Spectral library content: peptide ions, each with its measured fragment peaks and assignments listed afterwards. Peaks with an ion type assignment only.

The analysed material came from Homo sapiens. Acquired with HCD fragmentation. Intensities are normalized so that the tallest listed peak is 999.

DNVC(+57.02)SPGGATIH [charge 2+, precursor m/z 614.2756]
110.0715	27 = imm. H
133.0432	38 = imm. C(cam)
156.0769	169 = y(1)
202.0823	61 = a(2)
212.0666	108 = b(2)-H2O
213.0508	72 = b(2)-NH3
220.0745	21 = int C(+57.02)S-CO
230.0772	999 = b(2)
232.1116	10 = int VC(+57.02)-CO
248.0699	32 = int C(+57.02)S
260.1065	57 = int VC(+57.02)
269.1615	49 = y(2)
283.1401	67 = int PGGA
301.1507	78 = a(3)
311.1355	31 = b(3)-H2O
312.1166	39 = b(3)-NH3
326.6745	36 = y(7)^2
329.1454	281 = b(3)
347.1382	20 = int VC(+57.02)S
361.1851	42 = y(8)-H2O^2
370.2107	66 = y(3)
384.1879	49 = int PGGAT
441.2467	11 = y(4)
472.1507	25 = b(4)-NH3
489.1754	20 = b(4)
497.2708	71 = int PGGATI
555.2892	88 = y(6)
559.1817	25 = b(5)-NH3
576.2077	11 = b(5)
634.3291	32 = y(7)-H2O
652.3413	509 = y(7)
739.3731	266 = y(8)
881.3943	28 = y(9)-H2O
899.4037	258 = y(9)
998.4777	42 = y(10)
Confidence in the match: confident

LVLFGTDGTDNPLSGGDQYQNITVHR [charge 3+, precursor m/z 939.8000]
101.0715	17 = imm. Q
120.0812	174 = imm. F
136.0760	37 = imm. Y
159.0769	18 = int GT
175.1193	227 = y(1)
185.1652	692 = a(2)
205.0975	29 = int FG
213.1600	999 = b(2)
230.0774	22 = int DN
233.1652	222 = int LF-CO
256.0934	23 = int GTD-H2O
261.1602	118 = int LF
274.1040	23 = int GTD
298.1768	23 = int PLS
306.1455	20 = int FGT
312.1781	342 = y(2)
318.1815	77 = int LFG
326.2442	337 = b(3)
360.2287	36 = int VLF
411.2468	126 = y(3)
417.2495	24 = int VLFG
421.1726	42 = int FGTD
445.3178	39 = a(4)
473.3118	23 = b(4)
512.2947	325 = y(4)
527.2461	35 = int PLSGGD
571.2952	20 = y(9)-NH3^2
625.3785	75 = y(5)
694.3396	47 = y(12)^2
737.8553	71 = y(13)^2
739.4218	151 = y(6)
794.3956	19 = y(14)^2
833.9177	20 = y(15)-H2O^2
834.4161	38 = y(15)-NH3^2
842.9244	270 = y(15)^2
850.4549	20 = y(7)-NH3
867.4805	141 = y(7)
891.4361	24 = y(16)-NH3^2
899.9460	110 = y(16)^2
957.4599	44 = y(17)^2
1007.9845	22 = y(18)^2
1008.4866	32 = y(18)^2 13C
1027.4922	18 = y(19)-H2O^2
1027.9861	35 = y(19)-NH3^2
1030.5437	100 = y(8)
1036.4943	130 = y(19)^2
1085.5004	23 = y(20)-NH3^2
1094.0078	78 = y(20)^2
1115.5298	21 = b(11)-H2O
1133.5474	39 = b(11)
1136.0271	19 = y(21)-NH3^2
1141.5797	24 = y(9)-NH3
1144.5314	48 = y(21)^2
1158.6033	109 = y(9)
1164.0377	51 = y(22)-H2O^2
1164.5364	93 = y(22)-NH3^2
1173.0430	180 = y(22)^2
1237.5739	31 = y(23)-H2O^2
1238.0702	53 = y(23)-NH3^2
1246.5780	123 = y(23)^2
1273.6315	37 = y(10)
1294.1180	18 = y(24)-H2O^2
1303.1224	56 = y(24)^2
1330.6505	70 = y(11)
1370.6511	18 = y(12)-NH3
1387.6746	192 = y(12)
1457.6874	21 = y(13)-NH3
1474.7053	227 = y(13)
1587.7908	24 = y(14)
1684.8444	112 = y(15)
1798.8909	19 = y(16)
Confidence in the match: confident